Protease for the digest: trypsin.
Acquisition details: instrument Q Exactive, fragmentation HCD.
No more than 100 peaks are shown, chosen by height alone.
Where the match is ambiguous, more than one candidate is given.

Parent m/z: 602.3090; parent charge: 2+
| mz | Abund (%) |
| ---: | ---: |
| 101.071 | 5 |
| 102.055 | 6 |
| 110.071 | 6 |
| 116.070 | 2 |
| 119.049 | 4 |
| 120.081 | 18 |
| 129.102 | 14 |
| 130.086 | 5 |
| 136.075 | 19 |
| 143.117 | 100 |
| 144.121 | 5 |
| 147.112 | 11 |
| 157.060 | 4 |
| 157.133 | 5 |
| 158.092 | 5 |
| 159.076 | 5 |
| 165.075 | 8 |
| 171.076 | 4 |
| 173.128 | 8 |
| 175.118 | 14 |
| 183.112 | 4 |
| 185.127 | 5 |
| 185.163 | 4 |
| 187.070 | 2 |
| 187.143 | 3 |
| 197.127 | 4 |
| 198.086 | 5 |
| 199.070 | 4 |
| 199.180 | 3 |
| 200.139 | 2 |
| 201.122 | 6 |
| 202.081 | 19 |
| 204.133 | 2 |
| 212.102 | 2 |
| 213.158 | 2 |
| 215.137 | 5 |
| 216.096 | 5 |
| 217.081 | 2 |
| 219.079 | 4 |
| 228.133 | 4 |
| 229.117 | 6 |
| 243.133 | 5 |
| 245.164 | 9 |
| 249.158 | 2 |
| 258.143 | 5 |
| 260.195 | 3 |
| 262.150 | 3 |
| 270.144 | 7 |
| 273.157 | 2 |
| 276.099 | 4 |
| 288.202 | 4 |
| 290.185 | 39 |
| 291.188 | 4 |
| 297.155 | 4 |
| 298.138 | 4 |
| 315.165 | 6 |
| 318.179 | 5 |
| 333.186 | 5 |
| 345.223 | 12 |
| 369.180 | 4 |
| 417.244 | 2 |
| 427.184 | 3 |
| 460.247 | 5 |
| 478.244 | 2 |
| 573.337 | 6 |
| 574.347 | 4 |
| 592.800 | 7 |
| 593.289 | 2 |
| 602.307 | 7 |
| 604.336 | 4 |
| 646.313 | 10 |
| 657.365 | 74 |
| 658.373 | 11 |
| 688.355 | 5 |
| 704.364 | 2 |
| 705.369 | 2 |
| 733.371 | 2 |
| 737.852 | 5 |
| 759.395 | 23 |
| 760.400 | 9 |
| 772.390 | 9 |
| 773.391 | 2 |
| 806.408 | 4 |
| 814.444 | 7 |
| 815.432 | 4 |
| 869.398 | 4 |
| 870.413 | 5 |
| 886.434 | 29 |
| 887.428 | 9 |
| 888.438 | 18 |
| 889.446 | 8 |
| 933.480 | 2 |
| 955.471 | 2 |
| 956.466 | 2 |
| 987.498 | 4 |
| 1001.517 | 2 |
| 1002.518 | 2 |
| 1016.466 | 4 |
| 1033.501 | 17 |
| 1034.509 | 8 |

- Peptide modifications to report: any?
  Yes, list carbamidomethylation on the N-terminus.

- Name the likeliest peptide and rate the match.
  [Carbamidomethyl]-LFNDPNIASR (0.85)

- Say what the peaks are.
  175.118 [y1] | 262.150 [y2] | 333.186 [y3] | 657.365 [y6] | 772.390 [y7] | 886.434 [y8] | 1033.501 [y9] | 318.179 [b2] | 158.092 [y1-NH3] | 1016.466 [y9-NH3] | 143.117 [a1] | 290.185 [a2] | 602.307 [precursor 2+] | 157.133 [internal IA-CO] | 159.076 [internal AS] | 185.127 [internal IA] | 200.139 [internal NI-CO] | 212.102 [internal PN] | 228.133 [internal NI] | 120.081 [immonium F] | 144.121 [a1 M+1] | 291.188 [a2 M+1] | 658.373 [y6 M+1] | 773.391 [y7 M+1] | 1034.509 [y9 M+1]

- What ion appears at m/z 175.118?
  That peak, m/z 175.118, is y1: the last residue (R), charge 1+.

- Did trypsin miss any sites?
  None were missed.

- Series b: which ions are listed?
  b2.

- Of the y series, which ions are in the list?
  y1, y2, y3, y6, y7, y8 and y9.